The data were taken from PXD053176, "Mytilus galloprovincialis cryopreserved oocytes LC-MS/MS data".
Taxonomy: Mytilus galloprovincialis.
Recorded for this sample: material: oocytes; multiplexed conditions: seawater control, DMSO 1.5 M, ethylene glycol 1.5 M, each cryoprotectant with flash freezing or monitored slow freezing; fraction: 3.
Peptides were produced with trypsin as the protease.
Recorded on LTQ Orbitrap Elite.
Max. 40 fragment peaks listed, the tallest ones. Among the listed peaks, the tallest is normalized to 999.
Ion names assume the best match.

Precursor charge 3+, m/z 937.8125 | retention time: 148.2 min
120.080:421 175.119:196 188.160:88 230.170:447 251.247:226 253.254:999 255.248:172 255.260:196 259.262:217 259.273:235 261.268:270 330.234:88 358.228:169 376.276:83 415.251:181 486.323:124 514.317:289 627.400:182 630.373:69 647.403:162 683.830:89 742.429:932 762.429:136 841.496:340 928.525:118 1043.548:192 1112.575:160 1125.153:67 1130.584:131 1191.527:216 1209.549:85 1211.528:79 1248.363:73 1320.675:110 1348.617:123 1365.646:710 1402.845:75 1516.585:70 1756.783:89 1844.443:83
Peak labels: 175.119 [y1] | 647.403 [y3] | 762.429 [y4] | 1365.646 [y9] | 358.228 [b1] | 415.251 [b2] | 514.317 [b3] | 627.400 [b4] | 742.429 [b5] | 841.496 [b6] | 928.525 [b7] | 630.373 [y3-17] | 1348.617 [y9-17] | 1112.575 [b9-17] | 330.234 [a1] | 486.323 [a3] | 120.080 [imm F] | 230.170 [whole tag]
Sequence: [TMT6plex]-QGVLDVSNSFAVPFDEDDK[TMT6plex]DR
Chance of being right: 0.99
Mods: a TMT 6/10/11-plex tag on the N-terminus and a TMT 6/10/11-plex tag on K19
Formula: C117[13C]8H193N29[15N]2O42
Error: +1.0 ppm
Share of listed intensity explained: 56%
From protein: 26S proteasome regulatory subunit N8 (MGAL_10B087732, A0A8B6G4N0)
Residues whose order the peaks leave open: N8-V12, P13-D17, K19-D20